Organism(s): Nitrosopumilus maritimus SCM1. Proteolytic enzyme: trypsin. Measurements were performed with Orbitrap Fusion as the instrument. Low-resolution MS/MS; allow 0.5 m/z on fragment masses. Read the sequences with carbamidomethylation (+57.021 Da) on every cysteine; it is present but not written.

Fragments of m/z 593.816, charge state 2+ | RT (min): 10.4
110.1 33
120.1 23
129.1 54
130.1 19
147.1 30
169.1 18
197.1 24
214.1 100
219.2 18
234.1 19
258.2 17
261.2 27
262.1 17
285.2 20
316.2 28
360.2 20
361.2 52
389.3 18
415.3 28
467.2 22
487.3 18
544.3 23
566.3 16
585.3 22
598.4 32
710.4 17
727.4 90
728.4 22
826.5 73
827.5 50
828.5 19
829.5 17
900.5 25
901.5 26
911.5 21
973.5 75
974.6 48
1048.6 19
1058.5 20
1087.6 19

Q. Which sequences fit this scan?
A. VNFVETHVNK
Match confidence: 0.99

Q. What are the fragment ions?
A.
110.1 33 H immonium
120.1 23 F immonium
129.1 54 y(1)-H2O
130.1 19 none
147.1 30 y(1)
169.1 18 none
197.1 24 b(2)-NH3
214.1 100 b(2)
219.2 18 none
234.1 19 none
258.2 17 none
261.2 27 y(2)
262.1 17 none
285.2 20 none
316.2 28 none
360.2 20 y(3)
361.2 52 b(3)
389.3 18 none
415.3 28 none
467.2 22 none
487.3 18 y(8)^2
544.3 23 y(9)^2
566.3 16 none
585.3 22 none
598.4 32 y(5)
710.4 17 y(6)-NH3
727.4 90 y(6)
728.4 22 y(6) 13C
826.5 73 y(7)
827.5 50 none
828.5 19 none
829.5 17 none
900.5 25 none
901.5 26 none
911.5 21 none
973.5 75 y(8)
974.6 48 y(8) 13C
1048.6 19 none
1058.5 20 none
1087.6 19 y(9)

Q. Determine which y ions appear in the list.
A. y1, y2, y3, y5, y6, y7, y8 and y9.